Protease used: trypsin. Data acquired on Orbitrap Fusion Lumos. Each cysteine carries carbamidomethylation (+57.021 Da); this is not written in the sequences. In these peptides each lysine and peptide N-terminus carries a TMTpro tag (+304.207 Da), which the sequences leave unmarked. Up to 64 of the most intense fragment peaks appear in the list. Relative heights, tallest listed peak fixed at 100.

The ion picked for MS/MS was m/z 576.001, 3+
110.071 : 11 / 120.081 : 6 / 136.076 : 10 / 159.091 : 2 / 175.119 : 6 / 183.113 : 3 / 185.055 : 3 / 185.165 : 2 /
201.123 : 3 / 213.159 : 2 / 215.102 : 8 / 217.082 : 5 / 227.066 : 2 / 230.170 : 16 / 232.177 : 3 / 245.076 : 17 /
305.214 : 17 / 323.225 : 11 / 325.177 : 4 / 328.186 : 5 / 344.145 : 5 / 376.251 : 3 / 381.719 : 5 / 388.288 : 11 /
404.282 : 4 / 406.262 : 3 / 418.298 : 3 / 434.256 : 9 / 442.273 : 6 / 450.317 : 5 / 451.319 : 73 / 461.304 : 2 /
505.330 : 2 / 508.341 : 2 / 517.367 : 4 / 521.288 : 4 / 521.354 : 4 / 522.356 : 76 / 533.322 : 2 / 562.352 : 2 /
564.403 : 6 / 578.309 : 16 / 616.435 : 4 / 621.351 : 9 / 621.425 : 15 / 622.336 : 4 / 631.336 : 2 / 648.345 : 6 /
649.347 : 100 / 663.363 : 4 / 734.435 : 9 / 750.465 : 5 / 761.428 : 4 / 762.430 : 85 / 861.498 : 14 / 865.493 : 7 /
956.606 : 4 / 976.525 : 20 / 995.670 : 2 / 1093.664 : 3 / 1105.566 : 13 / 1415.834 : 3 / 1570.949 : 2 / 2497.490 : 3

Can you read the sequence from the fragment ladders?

The precursor is at m/z 576.001, its charge is 3+, and its neutral mass is 1724.981 Da.

y series, reading in from the C-terminus, initial value water plus a proton (19.018):
y1 451.319: +432.301 = K(+304.21)
y2 522.356: +71.037 = A
y3 621.425: +99.069 = V
y4 750.465: +129.040 = E
y5 865.493: +115.028 = D
Delta (MH+ - last y): 860.50 = residues left unassigned

From a start of one proton (1.007), the b ions read from the N-terminal end:
b1 434.256: +433.249 = E with the terminal +304.21
b2 521.288: +87.032 = S
b3 578.309: +57.021 = G
b4 649.347: +71.038 = A
b5 762.430: +113.083 = L/I
b6 861.498: +99.068 = V
b7 976.525: +115.027 = D
b8 1105.566: +129.041 = E
The gap from the last b ion to the whole peptide (MH+, less water) is 602.41, which corresponds to residues left unassigned

The match is the peptide ESGALVDEVAK. Its calculated mass is 1724.981 Da. The steps do not tell L from I, so the letters chosen there are not shown by the ladders.

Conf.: 99%
Fragment ions:
mz,ion
451.319,y1
522.356,y2
621.425,y3
750.465,y4
865.493,y5
434.256,b1
521.288,b2
578.309,b3
649.347,b4
762.430,b5
861.498,b6
976.525,b7
1105.566,b8
505.330,y2-NH3
631.336,b4-H2O
406.262,a1
621.351,a4
734.435,a5
185.165,LV-CO internal
213.159,LV internal
215.102,VD internal
217.082,DE-CO internal
227.066,DE-H2O internal
245.076,DE internal
328.186,LVD internal
344.145,VDE internal
305.214,cleaved tag